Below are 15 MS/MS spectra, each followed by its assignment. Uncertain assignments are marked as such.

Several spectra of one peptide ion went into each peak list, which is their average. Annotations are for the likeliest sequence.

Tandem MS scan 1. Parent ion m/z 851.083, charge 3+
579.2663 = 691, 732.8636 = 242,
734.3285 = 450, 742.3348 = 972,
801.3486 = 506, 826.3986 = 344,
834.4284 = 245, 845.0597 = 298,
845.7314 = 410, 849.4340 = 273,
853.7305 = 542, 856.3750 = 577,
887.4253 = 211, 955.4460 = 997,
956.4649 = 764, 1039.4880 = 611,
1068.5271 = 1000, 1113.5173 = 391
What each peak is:
ion	m/z
y6	742.3348
y7 +N	856.3750
y8 +V	955.4460
y9 +L	1068.5271
y14^2+	826.3986
b8	801.3486
y19-NH3^2+	1039.4880
y8 iso1	956.4649
Leading candidate: DVLESADAVNNNQLLVNYMSDVK
Chance of being right: 90%
Other contenders: none
Elemental formula: C108H175N29O40S | Intensity explained: 61% | Order not shown by the fragments: D1-A8, N10-L14, Y18-K23

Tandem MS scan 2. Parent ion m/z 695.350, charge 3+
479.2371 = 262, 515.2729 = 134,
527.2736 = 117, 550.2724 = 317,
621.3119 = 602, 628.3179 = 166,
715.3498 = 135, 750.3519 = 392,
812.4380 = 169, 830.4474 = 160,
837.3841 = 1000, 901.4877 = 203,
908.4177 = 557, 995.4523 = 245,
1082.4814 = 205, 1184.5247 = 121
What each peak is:
ion	m/z
y5	479.2371
y6 +A	550.2724
y7 +A	621.3119
y8 +E	750.3519
y9 +S	837.3841
y10 +A	908.4177
y11 +S	995.4523
y12 +S	1082.4814
b6	515.2729
b9 +TTL	830.4474
b10 +A	901.4877
b9-H2O	812.4380
Leading candidate: AALTSATTLATSSASEAASASSK
Chance of being right: 99%
Other contenders: none
Elemental formula: C84H146N24O37 | Intensity explained: 89% | Order not shown by the fragments: A1-A6, T7-L9, S19-K23

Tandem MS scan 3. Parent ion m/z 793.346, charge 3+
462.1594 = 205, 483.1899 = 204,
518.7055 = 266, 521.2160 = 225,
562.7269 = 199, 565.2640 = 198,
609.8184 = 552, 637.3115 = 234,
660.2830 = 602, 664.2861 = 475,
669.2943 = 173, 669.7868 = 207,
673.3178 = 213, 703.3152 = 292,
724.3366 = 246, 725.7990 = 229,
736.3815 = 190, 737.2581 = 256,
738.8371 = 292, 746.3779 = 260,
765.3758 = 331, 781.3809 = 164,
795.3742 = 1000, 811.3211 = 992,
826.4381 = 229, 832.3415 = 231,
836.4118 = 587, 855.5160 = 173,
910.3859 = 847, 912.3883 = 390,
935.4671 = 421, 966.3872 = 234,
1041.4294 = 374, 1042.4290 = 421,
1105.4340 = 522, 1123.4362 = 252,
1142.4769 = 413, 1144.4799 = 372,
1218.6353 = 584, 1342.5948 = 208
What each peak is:
ion	m/z
y6	664.2861
y7 +M[Oxidation]	811.3211
y8 +V	910.3859
y9 +M	1041.4294
y9^2+	521.2160
y10 +T	1142.4769
y12 +SL	1342.5948
b4	462.1594
b7 +SST	737.2581
b11	1123.4362
y10-H2O^2+	562.7269
b8-H2O	832.3415
b11-H2O	1105.4340
y9 iso1	1042.4290
Leading candidate: C[Carbamidomethyl]SDVSSTIDASLTMVM[Oxidation]GDDMVK
Chance of being right: 90%
Other contenders: none
Elemental formula: C94H160N24O39S4 | Intensity explained: 39% | Order not shown by the fragments: C1-V4, S5-T7, I8-A10, G17-K22

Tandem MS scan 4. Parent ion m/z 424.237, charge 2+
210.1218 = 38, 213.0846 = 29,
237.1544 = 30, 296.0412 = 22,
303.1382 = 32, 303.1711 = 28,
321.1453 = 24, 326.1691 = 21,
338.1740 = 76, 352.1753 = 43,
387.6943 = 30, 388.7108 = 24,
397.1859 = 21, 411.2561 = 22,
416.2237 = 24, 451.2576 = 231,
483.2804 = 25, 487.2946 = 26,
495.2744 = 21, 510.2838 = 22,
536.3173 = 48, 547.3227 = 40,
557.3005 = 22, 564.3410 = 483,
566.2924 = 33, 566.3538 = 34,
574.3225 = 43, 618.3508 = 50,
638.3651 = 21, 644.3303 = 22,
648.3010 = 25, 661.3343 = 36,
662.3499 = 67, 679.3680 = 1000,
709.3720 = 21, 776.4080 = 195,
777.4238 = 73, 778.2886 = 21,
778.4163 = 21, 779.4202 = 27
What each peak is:
ion	m/z
y2 +YR	338.1740
y3 +L	451.2576
y4 +L	564.3410
y5 +D	679.3680
y6 +P	776.4080
y6^2+	388.7108
b5	510.2838
y2-NH3	321.1453
y4-NH3	547.3227
y5-NH3	662.3499
internal PD	213.0846
internal PDL	326.1691
y6 iso1	777.4238
y6 iso2	778.4163
Leading candidate: APDLLYR
Chance of being right: 99%
Other contenders: none
Elemental formula: C39H62N10O11 | Intensity explained: 75% | Order not shown by the fragments: Y6-R7

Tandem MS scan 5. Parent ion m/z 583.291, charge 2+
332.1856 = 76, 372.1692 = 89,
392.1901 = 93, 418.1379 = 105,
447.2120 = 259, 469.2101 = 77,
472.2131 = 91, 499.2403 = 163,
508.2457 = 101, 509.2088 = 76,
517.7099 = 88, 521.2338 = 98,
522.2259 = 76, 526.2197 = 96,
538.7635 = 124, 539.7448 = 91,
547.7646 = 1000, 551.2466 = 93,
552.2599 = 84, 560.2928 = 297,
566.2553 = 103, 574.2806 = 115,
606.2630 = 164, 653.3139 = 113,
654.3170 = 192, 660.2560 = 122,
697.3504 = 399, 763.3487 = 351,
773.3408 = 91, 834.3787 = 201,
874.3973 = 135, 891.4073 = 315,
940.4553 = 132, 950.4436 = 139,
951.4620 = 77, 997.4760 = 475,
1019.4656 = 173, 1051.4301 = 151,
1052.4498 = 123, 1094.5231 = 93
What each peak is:
ion	m/z
y3 +GQK	332.1856
y4 +D	447.2120
y5 +I	560.2928
y6 +H	697.3504
y8 +GW	940.4553
y9 +G	997.4760
y9^2+	499.2403
y10 +P	1094.5231
y10^2+	547.7646
b5	469.2101
b6 +H	606.2630
b8 +ID	834.3787
b9 +G	891.4073
b10 +Q	1019.4656
y10-H2O^2+	538.7635
p-H2O^2+	574.2806
Leading candidate: APGGWHIDGQK
Chance of being right: 99%
Other contenders: none
Elemental formula: C52H76N16O15 | Intensity explained: 59% | Order not shown by the fragments: G4-W5

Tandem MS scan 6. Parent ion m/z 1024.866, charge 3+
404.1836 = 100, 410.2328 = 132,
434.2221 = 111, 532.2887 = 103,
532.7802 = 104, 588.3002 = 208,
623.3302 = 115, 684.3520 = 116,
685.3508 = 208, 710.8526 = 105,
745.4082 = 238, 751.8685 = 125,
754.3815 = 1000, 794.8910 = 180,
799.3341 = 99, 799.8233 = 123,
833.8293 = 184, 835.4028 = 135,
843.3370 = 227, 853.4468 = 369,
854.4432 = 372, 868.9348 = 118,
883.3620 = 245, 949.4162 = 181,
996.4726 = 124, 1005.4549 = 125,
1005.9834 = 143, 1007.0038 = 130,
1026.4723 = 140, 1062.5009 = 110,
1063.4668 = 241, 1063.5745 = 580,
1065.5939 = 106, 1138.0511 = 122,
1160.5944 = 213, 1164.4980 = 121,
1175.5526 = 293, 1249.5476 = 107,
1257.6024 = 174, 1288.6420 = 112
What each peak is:
ion	m/z
y6	588.3002
y7 +P	685.3508
y9 +PA	853.4468
y11 +PL	1063.5745
y11^2+	532.2887
b9	754.3815
y17-NH3^2+	868.9348
internal FQQ	404.1836
y9 iso1	854.4432
Leading candidate: AAAAPVMAAPPLEETVSFQQPLPAPAAAAER
Chance of being right: 60%
Other contenders: none of these (confidence 40%)

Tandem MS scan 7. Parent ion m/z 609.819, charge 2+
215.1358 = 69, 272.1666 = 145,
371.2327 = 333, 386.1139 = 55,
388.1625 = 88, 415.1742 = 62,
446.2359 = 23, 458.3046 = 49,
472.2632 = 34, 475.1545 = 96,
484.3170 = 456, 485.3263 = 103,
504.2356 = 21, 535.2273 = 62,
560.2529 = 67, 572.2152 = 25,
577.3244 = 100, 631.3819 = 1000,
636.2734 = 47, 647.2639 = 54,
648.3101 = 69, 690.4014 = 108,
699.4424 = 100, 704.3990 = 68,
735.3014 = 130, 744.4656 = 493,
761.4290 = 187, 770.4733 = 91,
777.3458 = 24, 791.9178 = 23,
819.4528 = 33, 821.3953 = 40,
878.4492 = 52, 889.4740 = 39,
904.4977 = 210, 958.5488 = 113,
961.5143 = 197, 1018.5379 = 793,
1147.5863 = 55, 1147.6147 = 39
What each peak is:
ion	m/z
y2 +PR	272.1666
y3 +V	371.2327
y4 +I	484.3170
y5 +F	631.3819
y6 +L	744.4656
y7 +C[Carbamidomethyl]	904.4977
y8 +G	961.5143
y9 +G	1018.5379
y10 +E	1147.5863
b5	475.1545
b7 +LF	735.3014
internal GGC[Carbamidomethyl]L	388.1625
y4 iso1	485.3263
Leading candidate: AEGGC[Carbamidomethyl]LFIVPR
Chance of being right: 99%
Other contenders: none
Elemental formula: C54H87N15O15S | Intensity explained: 71% | Order not shown by the fragments: P10-R11

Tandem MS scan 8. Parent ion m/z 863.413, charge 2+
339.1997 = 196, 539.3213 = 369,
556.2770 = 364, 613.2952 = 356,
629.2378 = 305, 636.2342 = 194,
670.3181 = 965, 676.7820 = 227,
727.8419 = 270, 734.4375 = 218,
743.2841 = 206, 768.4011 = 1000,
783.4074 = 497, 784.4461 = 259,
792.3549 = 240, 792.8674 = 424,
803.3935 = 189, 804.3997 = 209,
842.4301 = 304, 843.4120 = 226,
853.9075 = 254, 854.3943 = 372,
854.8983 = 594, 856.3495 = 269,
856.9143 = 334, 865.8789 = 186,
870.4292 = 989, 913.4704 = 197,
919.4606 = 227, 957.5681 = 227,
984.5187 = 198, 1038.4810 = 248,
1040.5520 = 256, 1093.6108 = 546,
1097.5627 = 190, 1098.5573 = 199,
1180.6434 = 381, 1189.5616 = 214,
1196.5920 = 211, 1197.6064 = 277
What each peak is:
ion	m/z
y4	556.2770
y5 +G	613.2952
y6 +G	670.3181
y7 +L	783.4074
y8 +S	870.4292
y10 +GL	1040.5520
y11 +G	1097.5627
y15^2+	727.8419
y16^2+ +E	792.3549
b7	629.2378
b9 +GG	743.2841
b10 +L	856.3495
b12-H2O	1038.4810
p-H2O^2+	854.3943
p-NH3^2+	854.8983
y16^2+ iso1	792.8674
y11 iso1	1098.5573
Leading candidate: AAEEGGNGGLSLGGFFSR
Chance of being right: 99%
Other contenders: none
Elemental formula: C74H112N22O26 | Intensity explained: 50% | Order not shown by the fragments: E4-N7, F15-R18

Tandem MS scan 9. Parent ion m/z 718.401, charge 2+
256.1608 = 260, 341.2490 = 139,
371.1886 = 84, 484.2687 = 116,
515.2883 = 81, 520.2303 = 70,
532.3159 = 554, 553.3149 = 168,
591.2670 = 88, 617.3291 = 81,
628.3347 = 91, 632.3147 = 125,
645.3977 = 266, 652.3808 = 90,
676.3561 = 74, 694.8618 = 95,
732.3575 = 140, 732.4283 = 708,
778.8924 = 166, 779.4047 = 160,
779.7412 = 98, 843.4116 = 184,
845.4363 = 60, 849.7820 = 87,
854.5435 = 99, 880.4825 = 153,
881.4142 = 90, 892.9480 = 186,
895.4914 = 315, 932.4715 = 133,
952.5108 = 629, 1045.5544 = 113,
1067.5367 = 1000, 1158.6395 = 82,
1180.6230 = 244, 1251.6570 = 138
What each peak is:
ion	m/z
y4	532.3159
y5 +L	645.3977
y6 +S	732.4283
y7 +Y	895.4914
y8 +G	952.5108
y9 +D	1067.5367
y10 +I	1180.6230
y11 +A	1251.6570
b3 +ALA	256.1608
b5 +ID	484.2687
y4-NH3	515.2883
y11-H2O^2+	617.3291
Leading candidate: ALAIDGYSLPLFR
Chance of being right: 99%
Other contenders: none
Elemental formula: C68H106N16O18 | Intensity explained: 61% | Order not shown by the fragments: A1-L2, P10-R13

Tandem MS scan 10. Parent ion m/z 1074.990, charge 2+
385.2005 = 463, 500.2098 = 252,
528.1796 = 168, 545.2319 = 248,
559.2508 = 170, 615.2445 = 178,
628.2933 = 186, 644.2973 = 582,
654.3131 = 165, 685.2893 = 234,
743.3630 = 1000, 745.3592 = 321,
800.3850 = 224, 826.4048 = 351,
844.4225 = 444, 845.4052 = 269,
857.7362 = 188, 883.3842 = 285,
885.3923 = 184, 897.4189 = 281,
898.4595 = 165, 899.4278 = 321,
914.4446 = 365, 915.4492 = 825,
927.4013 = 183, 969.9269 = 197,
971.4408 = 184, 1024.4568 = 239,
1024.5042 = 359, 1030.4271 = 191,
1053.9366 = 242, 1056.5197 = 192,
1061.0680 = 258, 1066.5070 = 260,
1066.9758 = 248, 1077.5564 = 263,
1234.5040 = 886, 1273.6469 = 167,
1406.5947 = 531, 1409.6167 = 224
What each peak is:
ion	m/z
y8	914.4446
y10 +C[Carbamidomethyl]C[Carbamidomethyl]	1234.5040
y12 +TA	1406.5947
b4	385.2005
b5 +C[Carbamidomethyl]	545.2319
b6 +V	644.2973
b7 +V	743.3630
b8 +T	844.4225
b9 +A	915.4492
b8-H2O	826.4048
Leading candidate: ALAEC[Carbamidomethyl]VVTAC[Carbamidomethyl]C[Carbamidomethyl]PDEIDAVR
Chance of being right: 90%
Other contenders: none
Elemental formula: C87H145N25O32S3 | Intensity explained: 46% | Order not shown by the fragments: A1-E4, P12-R19

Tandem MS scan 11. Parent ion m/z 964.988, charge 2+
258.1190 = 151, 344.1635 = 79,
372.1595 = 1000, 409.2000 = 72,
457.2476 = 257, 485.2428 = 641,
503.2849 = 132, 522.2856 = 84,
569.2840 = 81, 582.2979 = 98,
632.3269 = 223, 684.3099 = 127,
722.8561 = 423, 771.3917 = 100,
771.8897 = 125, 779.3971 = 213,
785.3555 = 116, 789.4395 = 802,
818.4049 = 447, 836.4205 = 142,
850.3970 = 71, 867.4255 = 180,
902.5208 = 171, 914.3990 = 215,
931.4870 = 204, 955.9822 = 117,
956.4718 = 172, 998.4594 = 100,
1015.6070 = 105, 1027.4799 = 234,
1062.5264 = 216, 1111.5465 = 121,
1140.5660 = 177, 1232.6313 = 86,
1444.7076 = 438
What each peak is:
ion	m/z
y4	503.2849
y5 +E	632.3269
y6 +W	818.4049
y7 +I	931.4870
y8 +M	1062.5264
y10 +GL	1232.6313
y12 +PD	1444.7076
y12^2+	722.8561
y13^2+ +L	779.3971
y14^2+ +N	836.4205
b2 +AW	258.1190
b3 +N	372.1595
b4 +L	485.2428
b5 +P	582.2979
b8 +DGL	867.4255
b9 +M	998.4594
b10 +I	1111.5465
b8-NH3	850.3970
a3	344.1635
a4	457.2476
Leading candidate: AWNLPDGLMIWETNLR
Chance of being right: 99%
Other contenders: none
Elemental formula: C88H133N23O24S | Intensity explained: 66% | Order not shown by the fragments: A1-W2, G7-L8, T13-R16

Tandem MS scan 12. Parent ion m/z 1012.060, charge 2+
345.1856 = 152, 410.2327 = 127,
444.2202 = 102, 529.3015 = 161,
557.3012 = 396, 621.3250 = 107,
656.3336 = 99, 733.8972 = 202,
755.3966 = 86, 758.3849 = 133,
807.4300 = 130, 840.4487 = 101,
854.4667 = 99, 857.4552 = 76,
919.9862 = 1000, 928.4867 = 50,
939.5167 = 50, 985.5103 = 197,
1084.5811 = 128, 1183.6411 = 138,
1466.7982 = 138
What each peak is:
ion	m/z
y5	621.3250
y6 +H	758.3849
y7 +V	857.4552
y8 +A	928.4867
y9 +G	985.5103
y10 +V	1084.5811
y11 +V	1183.6411
y14 +PSV	1466.7982
y14^2+	733.8972
y15^2+ +F	807.4300
y18^2+ +PGA	919.9862
b5	410.2327
b6 +F	557.3012
b9 +PSV	840.4487
b10 +V	939.5167
a6	529.3015
Leading candidate: ALPGAFPSVVVGAVHALFDR
Chance of being right: 99%
Other contenders: none
Elemental formula: C95H147N25O24 | Intensity explained: 85% | Order not shown by the fragments: A1-L2, P3-A5, P7-V9, A16-R20

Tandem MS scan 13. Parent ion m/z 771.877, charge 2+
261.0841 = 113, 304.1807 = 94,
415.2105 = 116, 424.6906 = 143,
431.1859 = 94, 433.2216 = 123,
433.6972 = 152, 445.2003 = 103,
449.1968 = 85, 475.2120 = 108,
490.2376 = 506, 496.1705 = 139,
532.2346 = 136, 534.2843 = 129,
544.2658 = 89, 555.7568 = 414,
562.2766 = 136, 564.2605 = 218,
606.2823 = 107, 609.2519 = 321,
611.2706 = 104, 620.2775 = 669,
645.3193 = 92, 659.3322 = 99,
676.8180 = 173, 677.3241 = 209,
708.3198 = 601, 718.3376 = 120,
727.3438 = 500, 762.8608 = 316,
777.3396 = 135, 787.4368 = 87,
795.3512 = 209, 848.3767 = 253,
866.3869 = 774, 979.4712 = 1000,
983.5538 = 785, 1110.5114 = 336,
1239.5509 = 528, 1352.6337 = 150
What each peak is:
ion	m/z
y3 +LTA	304.1807
y4 +E	433.2216
y5 +M	564.2605
b5	496.1705
b6 +I	609.2519
b7 +V	708.3198
b8 +S	795.3512
b9 +A	866.3869
b9^2+	433.6972
b10 +I	979.4712
b10^2+	490.2376
b11 +M	1110.5114
b11^2+	555.7568
b12 +E	1239.5509
b12^2+	620.2775
b13 +L	1352.6337
b13^2+	676.8180
b14^2+ +T	727.3438
y4-H2O	415.2105
y6-H2O	659.3322
b8-H2O	777.3396
b9-H2O	848.3767
b9-H2O^2+	424.6906
b12-H2O^2+	611.2706
b14-H2O^2+	718.3376
p-H2O^2+	762.8608
internal ME	261.0841
internal AIME	445.2003
internal MELT	475.2120
b13^2+ iso1	677.3241
Leading candidate: AHDGDIVSAIMELTA
Chance of being right: 99%
Other contenders: none
Elemental formula: C65H107N17O24S | Intensity explained: 83% | Order not shown by the fragments: A1-D5

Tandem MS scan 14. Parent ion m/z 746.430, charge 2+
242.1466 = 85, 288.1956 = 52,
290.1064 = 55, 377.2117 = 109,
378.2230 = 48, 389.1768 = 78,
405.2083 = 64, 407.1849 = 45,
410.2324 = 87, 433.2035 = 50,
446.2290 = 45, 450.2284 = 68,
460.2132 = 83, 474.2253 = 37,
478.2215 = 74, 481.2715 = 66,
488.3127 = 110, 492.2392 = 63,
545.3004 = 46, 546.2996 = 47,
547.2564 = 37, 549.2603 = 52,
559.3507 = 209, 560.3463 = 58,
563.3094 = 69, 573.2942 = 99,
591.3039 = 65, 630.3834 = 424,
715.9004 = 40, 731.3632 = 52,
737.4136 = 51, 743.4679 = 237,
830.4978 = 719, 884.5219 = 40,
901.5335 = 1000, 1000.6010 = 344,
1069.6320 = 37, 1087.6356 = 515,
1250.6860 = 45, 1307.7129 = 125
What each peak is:
ion	m/z
y2 +LR	288.1956
y4 +SL	488.3127
y5 +A	559.3507
y6 +A	630.3834
y7 +L	743.4679
y8 +S	830.4978
y9 +A	901.5335
y10 +V	1000.6010
y11 +S	1087.6356
y12 +Y	1250.6860
y13 +G	1307.7129
b3 +AIG	242.1466
b4 +Y	405.2083
b5 +S	492.2392
b6 +V	591.3039
y11-H2O	1069.6320
b5-H2O	474.2253
b6-H2O	573.2942
b8-H2O	731.3632
a4	377.2117
a6	563.3094
p-H2O^2+	737.4136
internal GYSV	407.1849
y5 iso1	560.3463
Leading candidate: AIGYSVASLAASLLR
Chance of being right: 99%
Other contenders: none
Elemental formula: C67H114N18O20 | Intensity explained: 83% | Order not shown by the fragments: A1-I2, S12-L13, L14-R15

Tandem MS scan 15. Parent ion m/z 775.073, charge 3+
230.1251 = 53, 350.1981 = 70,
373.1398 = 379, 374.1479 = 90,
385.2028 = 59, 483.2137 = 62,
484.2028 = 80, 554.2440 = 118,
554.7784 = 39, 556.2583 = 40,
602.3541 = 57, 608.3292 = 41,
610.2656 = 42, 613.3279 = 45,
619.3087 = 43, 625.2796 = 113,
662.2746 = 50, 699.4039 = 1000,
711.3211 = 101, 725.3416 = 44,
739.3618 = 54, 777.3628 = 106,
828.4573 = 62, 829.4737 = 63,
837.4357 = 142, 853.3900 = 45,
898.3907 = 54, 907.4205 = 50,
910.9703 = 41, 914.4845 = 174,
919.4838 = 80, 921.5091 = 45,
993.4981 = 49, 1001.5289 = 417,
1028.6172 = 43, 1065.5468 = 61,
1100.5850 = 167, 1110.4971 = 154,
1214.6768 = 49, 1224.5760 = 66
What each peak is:
ion	m/z
y6	602.3541
y7 +P	699.4039
y7^2+	350.1981
y9 +SQ	914.4845
y10 +S	1001.5289
y11 +V	1100.5850
y19^2+	919.4838
b3 +AWD	373.1398
b11	1110.4971
y19-NH3^2+	910.9703
a2	230.1251
internal PEANA	483.2137
internal PEANAA	554.2440
b3 iso1	374.1479
Leading candidate: AWDLPEANAAALVSSQPASGIVR
Chance of being right: 90%
Other contenders: none
Elemental formula: C102H163N29O33 | Intensity explained: 64% | Order not shown by the fragments: A1-D3, P5-A11, S15-Q16, A18-R23

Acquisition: The sample was sourced from Zea mays. Method used for fragmentation: CID.